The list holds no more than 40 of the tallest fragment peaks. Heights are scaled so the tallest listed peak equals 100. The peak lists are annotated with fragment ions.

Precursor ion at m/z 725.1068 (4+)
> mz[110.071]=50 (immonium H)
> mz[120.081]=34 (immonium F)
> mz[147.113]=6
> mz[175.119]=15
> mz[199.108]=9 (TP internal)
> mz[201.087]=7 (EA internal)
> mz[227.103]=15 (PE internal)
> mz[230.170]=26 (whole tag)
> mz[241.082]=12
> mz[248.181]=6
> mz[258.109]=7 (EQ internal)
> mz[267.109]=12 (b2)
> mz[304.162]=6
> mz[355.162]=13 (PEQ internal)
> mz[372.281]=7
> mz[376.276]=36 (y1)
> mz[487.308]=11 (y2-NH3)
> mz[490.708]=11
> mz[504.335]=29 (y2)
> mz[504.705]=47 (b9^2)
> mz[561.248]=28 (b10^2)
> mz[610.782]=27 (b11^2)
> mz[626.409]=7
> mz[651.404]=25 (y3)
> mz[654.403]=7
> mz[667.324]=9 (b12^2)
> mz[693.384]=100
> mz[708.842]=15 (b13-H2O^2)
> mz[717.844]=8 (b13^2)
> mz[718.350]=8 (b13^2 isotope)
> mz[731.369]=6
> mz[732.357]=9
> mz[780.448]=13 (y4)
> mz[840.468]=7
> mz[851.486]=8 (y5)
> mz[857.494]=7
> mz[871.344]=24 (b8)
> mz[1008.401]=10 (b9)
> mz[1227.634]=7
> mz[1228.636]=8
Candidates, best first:
#1 HEETSTADHIVLTPEQEEAEFQK(tmt)	near certain
Monoisotopic mass: 2896.3930 Da
Matched intensity: 68%
Bond coverage: 12 of 22
From protein: Small ribosomal subunit protein mS26 (mRpS26, Q9VVN2)
Residues: 87-109
Protein's organism: Drosophila melanogaster
Precursor neutral mass: 2896.398 Da
Order not shown by the fragments: H1-E2, E3-D8, P14-E18

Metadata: The sample was obtained from Drosophila melanogaster. iPOND (isolation of proteins on nascent DNA) coupled to TMT quantitative proteomics was used to identify replication fork-associated proteins in post-MZT Drosophila embryos and cultured S2 cells. EdU pulse-labelled samples were compared with thymidine chase controls across biological replicates multiplexed in one TMT experiment per system. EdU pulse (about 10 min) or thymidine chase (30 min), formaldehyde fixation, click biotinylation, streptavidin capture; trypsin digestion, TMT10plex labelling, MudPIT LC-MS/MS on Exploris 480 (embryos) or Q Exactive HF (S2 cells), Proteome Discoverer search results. Experimental condition: extract: iPOND streptavidin pull-down of EdU-labelled nascent chromatin; multiplexed conditions: EdU pulse and thymidine chase replicates. The digestion used trypsin. Acquired with HCD fragmentation.